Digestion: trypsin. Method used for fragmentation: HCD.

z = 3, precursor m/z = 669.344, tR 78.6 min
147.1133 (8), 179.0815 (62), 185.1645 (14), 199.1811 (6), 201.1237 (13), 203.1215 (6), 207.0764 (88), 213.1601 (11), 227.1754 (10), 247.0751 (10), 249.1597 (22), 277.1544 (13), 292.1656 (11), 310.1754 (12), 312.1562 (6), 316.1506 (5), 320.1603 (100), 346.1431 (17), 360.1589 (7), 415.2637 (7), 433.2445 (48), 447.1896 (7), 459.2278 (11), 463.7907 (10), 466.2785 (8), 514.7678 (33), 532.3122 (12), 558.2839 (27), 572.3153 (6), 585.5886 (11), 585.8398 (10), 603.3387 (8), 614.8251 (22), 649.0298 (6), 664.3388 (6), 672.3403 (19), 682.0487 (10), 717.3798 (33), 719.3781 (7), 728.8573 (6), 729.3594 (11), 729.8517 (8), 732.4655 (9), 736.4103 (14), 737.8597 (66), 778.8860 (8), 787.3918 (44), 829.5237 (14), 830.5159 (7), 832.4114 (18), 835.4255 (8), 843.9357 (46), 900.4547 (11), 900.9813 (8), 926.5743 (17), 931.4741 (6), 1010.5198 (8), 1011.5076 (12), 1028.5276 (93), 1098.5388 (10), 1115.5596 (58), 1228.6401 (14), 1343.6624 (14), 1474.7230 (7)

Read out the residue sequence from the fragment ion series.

Taking the precursor at m/z 669.344 with its charge of 3+, we get a neutral mass of 2005.010 Da.

For the y series, read from the C-terminus and start from water plus a proton (19.018):
y1 147.1133: +128.0955 = K
y2 310.1754: +163.0621 = Y
y3 466.2785: +156.1031 = R
y4 603.3387: +137.0602 = H
y5 717.3798: +114.0411 = N
y6 832.4114: +115.0316 = D
y7 931.4741: +99.0627 = V
y8 1028.5276: +97.0535 = P
y9 1115.5596: +87.0320 = S
y10 1228.6401: +113.0805 = L/I
y11 1343.6624: +115.0223 = D
Remaining mass between the last y ion and MH+: 662.36 = unidentified residues

Reading from the N-terminal end, the b series starts at a proton (1.007):
b1 207.0764: +206.0691 = Y with the terminal +43.01
b2 320.1603: +113.0839 = L/I
b3 433.2445: +113.0842 = L/I
b4 532.3122: +99.0677 = V

Joining the ladders at b 532.3122 and y 1343.6624: 131.05 = M

The match is (+43.01)-YILVMDISPVDNHRYK (calculated mass 2005.009 Da). Caveat: nothing in these steps tells L from I.

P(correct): 99%
Ion assignments: 320.16 b(2) | 1028.53 y(8) | 207.08 b(1) | 737.86 y(12)(2+) | 179.08 a(1) | 1115.56 y(9) | 433.24 b(3) | 843.94 y(14)(2+) | 787.39 y(13)(2+) | 514.77 y(8)(2+) | 717.38 y(5) | 558.28 y(9)(2+) | 614.83 y(10)(2+) | 672.34 y(11)(2+) | 832.41 y(6) | 346.14 int(VMD) | 185.16 int(LV-CO) | 1343.66 y(11) | 1228.64 y(10) | 201.12 int(IS) | 310.18 y(2) | 1011.51 y(8)-NH3 | 532.31 b(4) | 213.16 int(LV) | 459.23 int(LVMD) | 292.17 a(2) | 1098.54 y(9)-NH3 | 227.18 int(IL) | 247.08 int(MD) | 835.43 y(14)-NH3(2+) | 1010.52 y(8)-H2O | 778.89 y(13)-NH3(2+) | 603.34 y(4) | 147.11 y(1) | 466.28 y(3) | 447.19 int(MDIS) | 360.16 int(MDI) | 1474.72 y(12) | 931.47 y(7) | 199.18 int(IL-CO) | 312.16 int(PVD) | 728.86 y(12)-H2O(2+) | 316.15 int(DIS)